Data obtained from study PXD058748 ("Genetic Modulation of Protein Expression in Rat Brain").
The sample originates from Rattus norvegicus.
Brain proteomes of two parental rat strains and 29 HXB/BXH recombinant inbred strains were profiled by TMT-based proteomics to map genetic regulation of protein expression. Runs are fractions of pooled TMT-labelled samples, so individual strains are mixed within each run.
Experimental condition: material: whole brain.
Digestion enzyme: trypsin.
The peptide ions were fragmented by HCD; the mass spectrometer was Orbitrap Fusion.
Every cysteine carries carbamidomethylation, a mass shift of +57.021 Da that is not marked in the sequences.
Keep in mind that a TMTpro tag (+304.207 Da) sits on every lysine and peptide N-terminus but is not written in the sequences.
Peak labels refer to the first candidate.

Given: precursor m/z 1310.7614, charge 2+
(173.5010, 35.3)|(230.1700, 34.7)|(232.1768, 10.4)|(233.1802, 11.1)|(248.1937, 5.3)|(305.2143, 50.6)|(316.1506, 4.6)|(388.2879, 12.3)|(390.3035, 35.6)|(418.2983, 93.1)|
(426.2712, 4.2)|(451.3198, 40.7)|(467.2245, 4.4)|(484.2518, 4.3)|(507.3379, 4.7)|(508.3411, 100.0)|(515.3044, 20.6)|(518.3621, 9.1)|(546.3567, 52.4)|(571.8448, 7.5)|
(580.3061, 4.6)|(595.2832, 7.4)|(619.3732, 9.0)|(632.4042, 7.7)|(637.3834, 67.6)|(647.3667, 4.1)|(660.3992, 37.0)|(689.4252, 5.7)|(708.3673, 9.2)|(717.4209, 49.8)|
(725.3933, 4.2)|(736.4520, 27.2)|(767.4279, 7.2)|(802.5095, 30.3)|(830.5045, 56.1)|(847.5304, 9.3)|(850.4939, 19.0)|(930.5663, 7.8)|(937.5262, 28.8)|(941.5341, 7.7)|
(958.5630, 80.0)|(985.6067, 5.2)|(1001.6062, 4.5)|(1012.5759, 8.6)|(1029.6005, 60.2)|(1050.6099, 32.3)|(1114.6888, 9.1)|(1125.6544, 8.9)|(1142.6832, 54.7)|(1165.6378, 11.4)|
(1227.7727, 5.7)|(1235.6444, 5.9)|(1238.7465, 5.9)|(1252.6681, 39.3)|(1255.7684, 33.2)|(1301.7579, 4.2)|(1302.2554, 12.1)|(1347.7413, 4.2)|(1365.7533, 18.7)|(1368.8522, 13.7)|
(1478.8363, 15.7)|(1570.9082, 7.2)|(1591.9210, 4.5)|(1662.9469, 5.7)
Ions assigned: y1 = 451.32, y2 = 508.34, y3 = 637.38, y4 = 736.45, y5 = 850.49, y6 = 937.53, y7 = 1050.61, y8 = 1165.64, y9 = 1252.67, y10 = 1365.75, y11 = 1478.84, y12 = 1591.92, y13 = 1662.95, b1 = 418.30, b2 = 546.36, b3 = 660.40, b4 = 717.42, b5 = 830.50, b6 = 958.56, b7 = 1029.60, b8 = 1142.68, b9 = 1255.77, b10 = 1368.85, b12 = 1570.91, y3-H2O = 619.37, y9-NH3 = 1235.64, y10-H2O = 1347.74, b6-NH3 = 941.53, b7-NH3 = 1012.58, b8-NH3 = 1125.65, b9-NH3 = 1238.75, a1 = 390.30, a2 = 518.36, a3 = 632.40, a4 = 689.43, a5 = 802.51, a6 = 930.57, a7 = 1001.61, a8 = 1114.69, a9 = 1227.77, precursor-H2O++ = 1301.76, precursor-NH3++ = 1302.26, internal ISD = 316.15, internal LQAL = 426.27, tag ion = 305.21
Peptide candidates:
* LQNGLQALLISDLSNVEGK: very high, 99%
PTMs: only the fixed ones
Formula: C103[13C]14H200N26[15N]4O36
Calculated mass: 2619.5093 Da
Intensity explained: 85%
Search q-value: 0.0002
Neutral mass: 2619.508 Da
Residues whose order the peaks leave open: none